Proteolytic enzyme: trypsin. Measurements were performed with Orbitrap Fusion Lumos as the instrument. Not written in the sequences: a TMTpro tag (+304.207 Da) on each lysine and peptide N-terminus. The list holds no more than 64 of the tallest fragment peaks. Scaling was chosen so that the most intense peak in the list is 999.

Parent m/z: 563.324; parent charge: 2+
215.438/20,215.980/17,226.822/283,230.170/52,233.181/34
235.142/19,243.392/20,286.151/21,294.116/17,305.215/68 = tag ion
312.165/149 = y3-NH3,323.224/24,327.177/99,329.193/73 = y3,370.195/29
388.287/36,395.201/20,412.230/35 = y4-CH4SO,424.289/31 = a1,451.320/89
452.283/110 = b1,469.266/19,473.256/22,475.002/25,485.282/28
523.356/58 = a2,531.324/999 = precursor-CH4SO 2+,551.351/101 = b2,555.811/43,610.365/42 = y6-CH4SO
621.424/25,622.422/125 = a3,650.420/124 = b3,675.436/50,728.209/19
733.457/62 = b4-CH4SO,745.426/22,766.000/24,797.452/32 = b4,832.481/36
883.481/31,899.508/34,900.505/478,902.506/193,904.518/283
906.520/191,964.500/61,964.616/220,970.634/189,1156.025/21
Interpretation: FVVM(+15.99)PGR
Probability correct: 95%
Matched intensity: 42%
Backbone bonds with an ion: 4 of 6
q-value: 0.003
Precursor neutral mass: 1124.633 Da
Stretches of unproven order: P5-R7